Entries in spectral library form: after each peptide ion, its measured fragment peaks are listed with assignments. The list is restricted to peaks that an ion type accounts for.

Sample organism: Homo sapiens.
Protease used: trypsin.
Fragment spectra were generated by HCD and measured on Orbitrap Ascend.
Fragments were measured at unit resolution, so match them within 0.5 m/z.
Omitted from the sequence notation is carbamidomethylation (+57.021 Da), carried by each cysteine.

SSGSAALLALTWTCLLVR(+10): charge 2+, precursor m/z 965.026
<peaks>
1242.7(100%) "y10"
1058.6(88%) "y8"
1355.7(76%) "y11"
1171.7(71%) "y9"
957.5(45%) "y7"
1468.9(34%) "y12"
574.4(29%) "b7"
443.3(25%) "b6-H2O"
771.4(23%) "y6"
556.3(19%) "b7-H2O"
758.4(18%) "b9"
284.2(18%) "y2"
372.1(16%) "b5-H2O"
185.1(16%) "y1"
670.5(15%) "y5"
</peaks>
Estimated confidence: very high

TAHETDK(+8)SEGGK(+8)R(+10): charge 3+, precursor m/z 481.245
<peaks>
423.9(100%) "y11+++"
651.4(62%) "y6"
435.3(39%) "y4"
566.7(33%) "y10++"
185.2(23%) "y1"
</peaks>
Estimated confidence: very high

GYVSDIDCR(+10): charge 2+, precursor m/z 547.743
<peaks>
775.4(100%) "y6"
193.1(62%) "a2"
573.3(45%) "y4"
345.2(41%) "y2"
874.5(37%) "y7"
136.0(31%) "immonium Y"
185.1(29%) "y1"
460.1(23%) "y3"
221.1(17%) "b2"
379.2(16%) "a4 or y6-H2O++"
</peaks>
Estimated confidence: very high

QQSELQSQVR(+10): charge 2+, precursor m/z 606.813
<peaks>
597.9(100%) "precursor-H2O++"
956.6(73%) "y8"
627.4(42%) "y5"
499.3(41%) "y4"
740.5(41%) "y6"
869.6(19%) "y7"
240.1(15%) "b2-NH3"
239.1(13%) "b2-H2O"
327.1(12%) "b3-NH3"
185.1(12%) "y1"
610.4(10%) "y5-NH3"
456.1(9%) "b4-NH3"
284.2(7%) "y2"
455.2(6%) "b4-H2O"
851.5(6%) "y7-H2O"
1084.7(5%) "y9"
257.1(5%) "b2"
938.5(5%) "y8-H2O"
568.4(4%) "b5-H2O"
609.4(4%) "y5-H2O"
628.3(4%) "y5 isotope"
412.2(4%) "y3"
696.4(4%) "b6-H2O"
</peaks>
Estimated confidence: very high